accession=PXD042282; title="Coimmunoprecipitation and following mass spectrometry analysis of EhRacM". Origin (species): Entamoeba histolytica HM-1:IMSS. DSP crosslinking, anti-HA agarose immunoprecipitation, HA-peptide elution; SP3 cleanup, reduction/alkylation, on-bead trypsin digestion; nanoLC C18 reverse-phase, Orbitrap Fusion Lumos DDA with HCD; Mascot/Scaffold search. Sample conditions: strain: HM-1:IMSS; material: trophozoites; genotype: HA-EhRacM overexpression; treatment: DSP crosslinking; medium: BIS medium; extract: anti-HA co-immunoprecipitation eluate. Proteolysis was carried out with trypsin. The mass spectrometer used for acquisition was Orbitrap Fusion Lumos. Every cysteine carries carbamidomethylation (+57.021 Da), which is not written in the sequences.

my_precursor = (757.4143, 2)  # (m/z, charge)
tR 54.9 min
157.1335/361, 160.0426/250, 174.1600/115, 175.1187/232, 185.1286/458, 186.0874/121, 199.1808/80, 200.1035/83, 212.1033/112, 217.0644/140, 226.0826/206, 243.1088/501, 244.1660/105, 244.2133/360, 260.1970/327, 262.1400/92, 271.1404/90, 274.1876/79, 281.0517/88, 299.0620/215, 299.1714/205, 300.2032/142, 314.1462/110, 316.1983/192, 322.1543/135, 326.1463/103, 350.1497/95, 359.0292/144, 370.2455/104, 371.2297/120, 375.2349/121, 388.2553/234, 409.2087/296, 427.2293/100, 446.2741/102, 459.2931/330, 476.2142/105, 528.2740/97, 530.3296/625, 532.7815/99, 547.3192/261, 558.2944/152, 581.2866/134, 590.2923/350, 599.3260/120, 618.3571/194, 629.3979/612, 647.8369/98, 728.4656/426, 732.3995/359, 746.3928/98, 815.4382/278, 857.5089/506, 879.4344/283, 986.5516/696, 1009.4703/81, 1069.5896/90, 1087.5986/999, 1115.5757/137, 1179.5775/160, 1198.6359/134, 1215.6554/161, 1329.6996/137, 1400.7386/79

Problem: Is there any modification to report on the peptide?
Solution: None.

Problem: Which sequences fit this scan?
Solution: {"IANQTEEVVAAQLK": "99%"}

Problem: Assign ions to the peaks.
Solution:
m/z 260.1970: y2
m/z 388.2553: y3
m/z 459.2931: y4
m/z 530.3296: y5
m/z 629.3979: y6
m/z 728.4656: y7
m/z 857.5089: y8
m/z 986.5516: y9
m/z 1087.5986: y10
m/z 1215.6554: y11
m/z 1329.6996: y12
m/z 1400.7386: y13
m/z 185.1286: b2
m/z 299.1714: b3
m/z 427.2293: b4
m/z 528.2740: b5
m/z 370.2455: y3-H2O
m/z 371.2297: y3-NH3
m/z 1069.5896: y10-H2O
m/z 1198.6359: y11-NH3
m/z 599.3260: y11-H2O++
m/z 157.1335: a2
m/z 186.0874: int(AN)
m/z 200.1035: int(AQ)
m/z 243.1088: int(NQ)
m/z 271.1404: int(AAQ)
m/z 314.1462: int(ANQ)

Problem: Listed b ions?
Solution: b2, b3, b4 and b5.

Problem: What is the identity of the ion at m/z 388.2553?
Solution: Ion y3 is the peak at m/z 388.2553: the last 3 residues (QLK), charge 1+.

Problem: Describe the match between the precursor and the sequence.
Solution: Using the theoretical m/z of 757.4147, one obtains an error of -0.5 ppm.